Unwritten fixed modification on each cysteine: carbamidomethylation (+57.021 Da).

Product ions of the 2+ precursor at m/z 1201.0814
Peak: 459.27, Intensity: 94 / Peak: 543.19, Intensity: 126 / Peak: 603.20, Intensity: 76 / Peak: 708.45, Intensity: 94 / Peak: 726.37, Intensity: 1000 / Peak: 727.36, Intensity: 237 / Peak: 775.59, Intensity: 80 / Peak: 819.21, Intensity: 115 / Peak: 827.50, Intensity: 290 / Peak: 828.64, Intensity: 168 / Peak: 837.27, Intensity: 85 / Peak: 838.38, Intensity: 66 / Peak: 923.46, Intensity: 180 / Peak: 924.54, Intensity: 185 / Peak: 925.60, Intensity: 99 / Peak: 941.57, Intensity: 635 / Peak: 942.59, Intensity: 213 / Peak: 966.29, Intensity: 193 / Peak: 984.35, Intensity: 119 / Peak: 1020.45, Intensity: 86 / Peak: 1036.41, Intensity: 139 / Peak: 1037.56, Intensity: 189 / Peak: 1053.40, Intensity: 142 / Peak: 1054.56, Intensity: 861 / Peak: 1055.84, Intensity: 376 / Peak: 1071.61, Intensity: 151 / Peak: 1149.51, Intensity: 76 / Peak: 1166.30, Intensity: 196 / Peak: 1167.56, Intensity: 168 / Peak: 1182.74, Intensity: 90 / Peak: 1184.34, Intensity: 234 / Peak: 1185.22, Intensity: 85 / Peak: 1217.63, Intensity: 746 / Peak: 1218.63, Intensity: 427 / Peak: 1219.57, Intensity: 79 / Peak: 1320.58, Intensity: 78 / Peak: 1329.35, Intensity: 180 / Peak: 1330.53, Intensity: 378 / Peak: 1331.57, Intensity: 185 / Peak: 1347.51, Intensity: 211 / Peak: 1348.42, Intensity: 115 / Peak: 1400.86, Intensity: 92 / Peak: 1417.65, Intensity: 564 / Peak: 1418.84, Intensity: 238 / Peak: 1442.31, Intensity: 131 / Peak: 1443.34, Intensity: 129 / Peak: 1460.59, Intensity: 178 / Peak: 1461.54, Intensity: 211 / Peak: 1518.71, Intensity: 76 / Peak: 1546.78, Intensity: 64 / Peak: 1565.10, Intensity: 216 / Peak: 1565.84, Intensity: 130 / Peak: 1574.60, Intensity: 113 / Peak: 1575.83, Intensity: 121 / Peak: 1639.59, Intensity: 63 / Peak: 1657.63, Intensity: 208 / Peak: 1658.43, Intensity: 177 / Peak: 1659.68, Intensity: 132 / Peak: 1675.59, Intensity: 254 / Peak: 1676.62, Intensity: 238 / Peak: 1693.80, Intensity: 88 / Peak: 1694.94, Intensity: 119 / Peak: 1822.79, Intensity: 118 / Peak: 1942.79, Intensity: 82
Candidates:
- ECMSAEEFSLYLNTPGLQLAK	99%
Calculated mass: 2400.1341 Da; Bonds covered: 11 of 20; Source protein: Uncharacterized protein YbjX (ybjX, P75829); Observed mass: 2400.148 Da; Order not shown by the fragments: E1-A5, P15-L17, Q18-K21
Matched peaks:
Peak: 459.27, Intensity: 94 y4 / Peak: 543.19, Intensity: 126 none / Peak: 603.20, Intensity: 76 none / Peak: 708.45, Intensity: 94 y7-H2O or b6 / Peak: 726.37, Intensity: 1000 y7 / Peak: 727.36, Intensity: 237 y7 iso1 / Peak: 775.59, Intensity: 80 none / Peak: 819.21, Intensity: 115 b7-H2O / Peak: 827.50, Intensity: 290 y8 / Peak: 828.64, Intensity: 168 y8 iso1 / Peak: 837.27, Intensity: 85 b7 / Peak: 838.38, Intensity: 66 none / Peak: 923.46, Intensity: 180 y9-H2O / Peak: 924.54, Intensity: 185 y9-NH3 / Peak: 925.60, Intensity: 99 y9-NH3 iso1 / Peak: 941.57, Intensity: 635 y9 / Peak: 942.59, Intensity: 213 y9 iso1 / Peak: 966.29, Intensity: 193 b8-H2O / Peak: 984.35, Intensity: 119 b8 / Peak: 1020.45, Intensity: 86 none / Peak: 1036.41, Intensity: 139 none / Peak: 1037.56, Intensity: 189 y10-NH3 / Peak: 1053.40, Intensity: 142 b9-H2O / Peak: 1054.56, Intensity: 861 y10 / Peak: 1055.84, Intensity: 376 none / Peak: 1071.61, Intensity: 151 none / Peak: 1149.51, Intensity: 76 none / Peak: 1166.30, Intensity: 196 b10-H2O / Peak: 1167.56, Intensity: 168 none / Peak: 1182.74, Intensity: 90 none / Peak: 1184.34, Intensity: 234 b10 / Peak: 1185.22, Intensity: 85 b10 iso1 / Peak: 1217.63, Intensity: 746 y11 / Peak: 1218.63, Intensity: 427 y11 iso1 / Peak: 1219.57, Intensity: 79 none / Peak: 1320.58, Intensity: 78 none / Peak: 1329.35, Intensity: 180 b11-H2O / Peak: 1330.53, Intensity: 378 y12 / Peak: 1331.57, Intensity: 185 y12 iso1 / Peak: 1347.51, Intensity: 211 b11 / Peak: 1348.42, Intensity: 115 b11 iso1 / Peak: 1400.86, Intensity: 92 none / Peak: 1417.65, Intensity: 564 y13 / Peak: 1418.84, Intensity: 238 y13 iso1 / Peak: 1442.31, Intensity: 131 none / Peak: 1443.34, Intensity: 129 none / Peak: 1460.59, Intensity: 178 b12 / Peak: 1461.54, Intensity: 211 none / Peak: 1518.71, Intensity: 76 none / Peak: 1546.78, Intensity: 64 y14-H2O / Peak: 1565.10, Intensity: 216 none / Peak: 1565.84, Intensity: 130 none / Peak: 1574.60, Intensity: 113 b13 / Peak: 1575.83, Intensity: 121 none / Peak: 1639.59, Intensity: 63 none / Peak: 1657.63, Intensity: 208 b14-H2O / Peak: 1658.43, Intensity: 177 none / Peak: 1659.68, Intensity: 132 none / Peak: 1675.59, Intensity: 254 b14 / Peak: 1676.62, Intensity: 238 b14 iso1 / Peak: 1693.80, Intensity: 88 y15 / Peak: 1694.94, Intensity: 119 none / Peak: 1822.79, Intensity: 118 y16 / Peak: 1942.79, Intensity: 82 b17

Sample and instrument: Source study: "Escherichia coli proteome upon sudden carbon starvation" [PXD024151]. Species: Escherichia coli. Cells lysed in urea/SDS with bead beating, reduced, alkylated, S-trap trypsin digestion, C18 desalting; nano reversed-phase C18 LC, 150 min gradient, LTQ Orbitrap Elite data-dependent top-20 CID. Conditions of this sample: material: cells. Digestion enzyme: trypsin. The peptide ions were fragmented by CID; the mass spectrometer was LTQ Orbitrap Elite. Fragment m/z values are accurate only to about 0.5.